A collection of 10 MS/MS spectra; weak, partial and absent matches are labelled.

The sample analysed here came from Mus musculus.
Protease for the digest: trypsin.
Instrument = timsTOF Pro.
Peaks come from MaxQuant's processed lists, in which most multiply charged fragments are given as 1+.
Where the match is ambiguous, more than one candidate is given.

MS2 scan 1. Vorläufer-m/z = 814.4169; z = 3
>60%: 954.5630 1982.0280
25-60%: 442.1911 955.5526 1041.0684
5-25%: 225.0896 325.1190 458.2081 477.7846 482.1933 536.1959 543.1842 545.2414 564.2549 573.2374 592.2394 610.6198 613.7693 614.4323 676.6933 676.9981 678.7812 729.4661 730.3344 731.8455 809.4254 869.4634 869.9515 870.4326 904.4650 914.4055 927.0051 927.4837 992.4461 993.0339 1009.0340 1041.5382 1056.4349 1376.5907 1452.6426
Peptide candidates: unassigned

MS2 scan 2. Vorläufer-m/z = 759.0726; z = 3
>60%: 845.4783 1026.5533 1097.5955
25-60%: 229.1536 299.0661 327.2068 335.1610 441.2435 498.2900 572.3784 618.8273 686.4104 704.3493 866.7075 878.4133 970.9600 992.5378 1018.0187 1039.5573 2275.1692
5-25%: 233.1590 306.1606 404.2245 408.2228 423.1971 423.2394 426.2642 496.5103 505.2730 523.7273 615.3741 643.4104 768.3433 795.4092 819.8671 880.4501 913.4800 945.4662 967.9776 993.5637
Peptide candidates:
  KEDLVFIFWAPENAPLKSK[Carbamyl], probability 30%
  KEDLVFIFWAPENAPLK[Carbamyl]SK, probability 5%
The fragments leave the site open.
Explained peaks (top candidate):
- 408.22: internal-FIF
- 423.24: b7²⁺
- 505.27: y9-NH3²⁺
- 615.37: y5
- 686.41: y6
- 795.41: b13²⁺
- 845.48: b7
- 992.54: b8
- 1026.55: y9
- 1097.60: y10

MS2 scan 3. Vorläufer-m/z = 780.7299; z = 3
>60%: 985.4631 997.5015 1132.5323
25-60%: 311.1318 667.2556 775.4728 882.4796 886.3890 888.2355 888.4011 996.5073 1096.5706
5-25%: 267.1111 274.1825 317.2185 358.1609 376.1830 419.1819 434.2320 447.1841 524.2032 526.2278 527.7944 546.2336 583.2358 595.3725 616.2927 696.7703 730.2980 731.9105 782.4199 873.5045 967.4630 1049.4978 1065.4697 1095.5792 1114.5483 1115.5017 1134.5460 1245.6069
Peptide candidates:
  GPGPEYADVVFLVDSSNYLGIK, probability 90%
Explained peaks:
- 317.22: y3
- 447.18: internal-GPEY
- 886.39: b9
- 967.46: b10-H2O
- 985.46: b10
- 996.51: y9
- 1095.58: y10
- 1132.53: b11
- 1245.61: b12

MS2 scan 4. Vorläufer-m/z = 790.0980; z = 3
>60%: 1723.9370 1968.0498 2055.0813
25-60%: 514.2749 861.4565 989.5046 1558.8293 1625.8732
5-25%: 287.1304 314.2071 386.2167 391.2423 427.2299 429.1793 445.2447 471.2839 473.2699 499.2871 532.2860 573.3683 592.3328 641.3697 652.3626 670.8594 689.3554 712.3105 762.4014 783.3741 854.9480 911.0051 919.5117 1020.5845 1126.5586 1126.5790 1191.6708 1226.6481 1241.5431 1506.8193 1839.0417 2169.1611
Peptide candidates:
  SLISMLVTQGLVHQGYLAANPR, probability 90%
Explained peaks:
- 314.21: b3
- 386.22: y3
- 445.24: internal-LISM
- 514.27: b5-H2O
- 532.29: b5
- 641.37: y6
- 762.40: y14²⁺
- 861.46: y8
- 989.50: y9
- 1126.58: y10
- 1723.94: y16
- 1968.05: y18
- 2055.08: y19

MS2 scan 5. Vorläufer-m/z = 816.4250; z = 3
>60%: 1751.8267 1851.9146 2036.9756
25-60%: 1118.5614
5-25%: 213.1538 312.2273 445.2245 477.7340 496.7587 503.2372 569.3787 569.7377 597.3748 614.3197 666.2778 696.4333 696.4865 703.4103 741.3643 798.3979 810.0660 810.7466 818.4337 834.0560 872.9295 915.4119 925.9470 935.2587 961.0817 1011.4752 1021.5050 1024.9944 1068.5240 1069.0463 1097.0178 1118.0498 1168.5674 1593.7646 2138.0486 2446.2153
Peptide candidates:
  IVVVWVGTNN[Deamidated]HSHTAEQVTGGIK, probability 35%
  IVVVWVGTN[Deamidated]NHSHTAEQVTGGIK, probability 35%
  IVVVWVGTNNHSHTAEQ[Deamidated]VTGGIK, probability 5%
The fragments leave the site open.
Explained peaks (top candidate):
- 312.23: b3
- 569.38: a5
- 597.37: b5
- 614.32: y12²⁺
- 810.75: prec-NH3³⁺
- 925.95: y18²⁺
- 1068.52: y20²⁺
- 1118.05: y21²⁺
- 1118.56: y21²⁺ M+1
- 1593.76: y15
- 1751.83: y17
- 2036.98: y19

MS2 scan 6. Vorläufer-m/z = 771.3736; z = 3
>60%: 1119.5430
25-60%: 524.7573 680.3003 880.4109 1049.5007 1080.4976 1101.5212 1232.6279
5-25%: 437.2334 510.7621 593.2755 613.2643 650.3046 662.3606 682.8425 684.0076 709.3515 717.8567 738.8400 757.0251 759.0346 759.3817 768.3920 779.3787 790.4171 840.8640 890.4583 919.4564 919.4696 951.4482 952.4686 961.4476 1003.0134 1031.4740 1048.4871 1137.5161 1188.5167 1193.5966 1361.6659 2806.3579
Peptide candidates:
  PPRPDVQEEAIEATVEDFNR, probability 99%
Explained peaks:
- 524.76: b9²⁺
- 662.36: b6
- 680.30: y5
- 779.38: y6
- 790.42: b7
- 880.41: y7
- 919.47: b8
- 951.45: y8
- 1031.47: b9-NH3
- 1048.49: b9
- 1080.50: y9
- 1101.52: b10-H2O
- 1119.54: b10
- 1193.60: y10
- 1232.63: b11
- 1361.67: b12

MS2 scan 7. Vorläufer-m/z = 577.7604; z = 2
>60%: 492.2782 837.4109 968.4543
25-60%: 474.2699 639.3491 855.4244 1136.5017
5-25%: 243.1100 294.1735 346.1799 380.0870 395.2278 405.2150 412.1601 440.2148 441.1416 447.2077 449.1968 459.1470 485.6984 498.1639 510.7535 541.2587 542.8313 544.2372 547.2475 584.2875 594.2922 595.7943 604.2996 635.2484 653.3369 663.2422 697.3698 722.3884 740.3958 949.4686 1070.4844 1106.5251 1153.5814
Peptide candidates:
  GEMD[Dehydrated]TFPTFK, probability 60%
  GEMDT[Dehydrated]FPTFK, probability 20%
The fragments leave the site open.
Explained peaks (top candidate):
- 395.23: y3
- 474.27: y4-H2O
- 492.28: y4
- 498.16: b5-H2O
- 635.25: a6
- 639.35: y5
- 663.24: b6
- 722.39: y6-H2O
- 740.40: y6
- 837.41: y7
- 968.45: y8

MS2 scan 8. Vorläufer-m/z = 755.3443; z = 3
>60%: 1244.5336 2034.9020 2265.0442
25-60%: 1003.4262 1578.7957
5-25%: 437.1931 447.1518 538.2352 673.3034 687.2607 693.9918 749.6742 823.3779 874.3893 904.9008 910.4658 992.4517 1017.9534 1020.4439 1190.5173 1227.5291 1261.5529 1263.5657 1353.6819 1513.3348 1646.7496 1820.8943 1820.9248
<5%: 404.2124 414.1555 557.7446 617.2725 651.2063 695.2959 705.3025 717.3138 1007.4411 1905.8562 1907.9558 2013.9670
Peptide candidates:
  DELQLC[Carbamidomethyl]GGAAGEM[Oxidation]VPTGESGLR selected as M+1, probability 25%
  EVEGRGTLSSGQEGLC[Carbamidomethyl]PEEQT selected as M+1, probability 10%
  DELQ[Deamidated]LC[Carbamidomethyl]GGAAGEM[Oxidation]VPTGESGLR, probability 10%
Explained peaks (top candidate):
- 1646.75: y17-H2O
- 1905.86: y19

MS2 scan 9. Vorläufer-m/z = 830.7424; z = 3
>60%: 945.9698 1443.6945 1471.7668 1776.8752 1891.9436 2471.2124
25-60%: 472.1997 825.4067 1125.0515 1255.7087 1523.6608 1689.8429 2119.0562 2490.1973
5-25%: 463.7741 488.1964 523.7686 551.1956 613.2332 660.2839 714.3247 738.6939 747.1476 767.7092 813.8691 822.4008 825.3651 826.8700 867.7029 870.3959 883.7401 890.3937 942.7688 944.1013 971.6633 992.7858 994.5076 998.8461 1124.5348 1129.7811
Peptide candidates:
  LEEDINSSMTN[Deamidated]STAASRPPVTLR, probability 40%
Explained peaks:
- 472.20: internal-EDIN
- 714.32: b6
- 870.40: b8-H2O
- 945.97: y18²⁺
- 1124.53: y21²⁺
- 1255.71: y12
- 1471.77: y14
- 1689.84: y16
- 1776.88: y17
- 2119.06: y20
- 2490.20: prec

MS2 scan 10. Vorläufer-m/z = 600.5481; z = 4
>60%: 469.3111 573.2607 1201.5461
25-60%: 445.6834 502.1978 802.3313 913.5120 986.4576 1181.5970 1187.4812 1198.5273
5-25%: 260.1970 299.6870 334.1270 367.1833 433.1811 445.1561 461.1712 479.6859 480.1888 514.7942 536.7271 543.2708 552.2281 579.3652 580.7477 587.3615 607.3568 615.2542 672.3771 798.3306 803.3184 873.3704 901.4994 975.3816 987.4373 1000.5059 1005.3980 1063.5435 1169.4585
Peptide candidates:
  M[Oxidation]ETT[Dehydrated]HSFGNPSISVSTQQPPKK, probability 10%
  M[Oxidation]ET[Dehydrated]THSFGNPSISVSTQQPPKK, probability 10%
  M[Oxidation]ETTHS[Dehydrated]FGNPSISVSTQQPPKK, probability 5%
The fragments leave the site open.
Explained peaks (top candidate):
- 334.13: b6-H2O²⁺
- 461.17: b4
- 469.31: y4
- 502.20: b9²⁺
- 913.51: y8
- 1187.48: b11